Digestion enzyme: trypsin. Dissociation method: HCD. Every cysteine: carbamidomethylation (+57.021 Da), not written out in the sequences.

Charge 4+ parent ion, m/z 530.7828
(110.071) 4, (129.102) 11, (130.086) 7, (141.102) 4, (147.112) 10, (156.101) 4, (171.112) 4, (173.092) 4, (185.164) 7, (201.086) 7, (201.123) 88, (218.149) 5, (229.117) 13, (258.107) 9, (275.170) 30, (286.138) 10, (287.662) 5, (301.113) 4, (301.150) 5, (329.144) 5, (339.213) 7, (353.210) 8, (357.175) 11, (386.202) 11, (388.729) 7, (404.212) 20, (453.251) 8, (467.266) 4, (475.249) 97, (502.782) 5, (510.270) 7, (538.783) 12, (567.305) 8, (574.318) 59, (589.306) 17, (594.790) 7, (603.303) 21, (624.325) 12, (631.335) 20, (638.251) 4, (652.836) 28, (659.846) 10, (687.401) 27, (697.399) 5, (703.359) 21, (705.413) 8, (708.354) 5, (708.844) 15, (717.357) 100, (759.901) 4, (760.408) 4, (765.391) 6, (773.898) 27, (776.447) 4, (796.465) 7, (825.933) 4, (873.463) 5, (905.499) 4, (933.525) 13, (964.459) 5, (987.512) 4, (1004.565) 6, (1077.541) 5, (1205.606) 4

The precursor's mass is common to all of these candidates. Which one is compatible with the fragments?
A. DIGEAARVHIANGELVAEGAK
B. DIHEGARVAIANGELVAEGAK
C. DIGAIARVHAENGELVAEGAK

C.

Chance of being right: 99%
Fragment matches: 110.071 (immonium H), 129.102 (y1-H2O), 130.086 (y1-NH3), 147.112 (y1), 171.112 (IG internal), 173.092 (AE-CO internal), 201.086 (AE internal), 201.123 (a2), 218.149 (y2), 229.117 (b2), 258.107 (AEG internal), 275.170 (y3), 286.138 (b3), 287.662 (y6 2+), 301.113 (ENG internal), 329.144 (AEGA internal), 357.175 (b4), 386.202 (y4-H2O), 404.212 (y4), 467.266 (b9 2+), 475.249 (y5), 502.782 (b10 2+), 567.305 (b11 2+), 574.318 (y6), 624.325 (b12 2+), 631.335 (y19 3+), 652.836 (b13 2+), 687.401 (y7), 697.399 (b7), 703.359 (y14-H2O 2+), 708.354 (b14-H2O 2+), 708.844 (b14-NH3 2+), 717.357 (b14 2+), 765.391 (b15-NH3 2+), 773.898 (b15 2+), 796.465 (b8), 825.933 (y16 2+), 873.463 (y9), 933.525 (b9), 987.512 (y10), 1004.565 (b10)